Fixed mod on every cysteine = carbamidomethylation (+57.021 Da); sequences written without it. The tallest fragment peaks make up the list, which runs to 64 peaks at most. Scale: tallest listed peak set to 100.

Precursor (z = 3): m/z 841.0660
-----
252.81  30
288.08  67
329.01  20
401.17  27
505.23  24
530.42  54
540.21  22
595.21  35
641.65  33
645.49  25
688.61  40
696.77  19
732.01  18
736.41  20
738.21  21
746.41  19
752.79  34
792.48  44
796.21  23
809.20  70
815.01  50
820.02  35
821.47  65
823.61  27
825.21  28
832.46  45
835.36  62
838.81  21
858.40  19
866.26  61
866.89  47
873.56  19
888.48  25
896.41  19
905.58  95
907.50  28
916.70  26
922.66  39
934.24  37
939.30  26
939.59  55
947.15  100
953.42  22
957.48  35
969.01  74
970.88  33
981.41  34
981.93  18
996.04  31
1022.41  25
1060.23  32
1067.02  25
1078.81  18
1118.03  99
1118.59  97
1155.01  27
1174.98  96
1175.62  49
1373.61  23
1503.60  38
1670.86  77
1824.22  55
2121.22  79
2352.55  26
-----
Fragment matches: 288.08 is y2; 401.17 is y3; 530.42 is y4; 645.49 is y5; 792.48 is y6; 905.58 is y7; 1155.01 is y19++; 832.46 is b8; 1503.60 is b13; 752.79 is b13++; 809.20 is b14++; 939.30 is b16++; 2121.22 is b18; 888.48 is y7-NH3; 835.36 is parent-H2O+++
Assignment: IVLNGGDYDYDFMIIFDELLR
Reliability: confident
Precursor error: -19.2 ppm | Protein's organism: Desulfonema magnum | Neutral mass: 2520.176 Da

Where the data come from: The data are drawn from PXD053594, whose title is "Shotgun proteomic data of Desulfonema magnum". Sample origin: Desulfonema magnum str. Montpellier. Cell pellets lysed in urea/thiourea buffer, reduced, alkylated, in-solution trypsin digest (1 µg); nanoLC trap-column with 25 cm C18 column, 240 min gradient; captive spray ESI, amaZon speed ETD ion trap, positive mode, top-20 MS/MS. Sample conditions: material: cells; medium: benzoate; extract: whole-cell lysate, in-solution tryptic digest (shotgun). Digestion of the proteins employed trypsin. Instrument for these spectra: Bruker Daltonics amaZon series. MS2 resolution: low (0.5 m/z tolerance).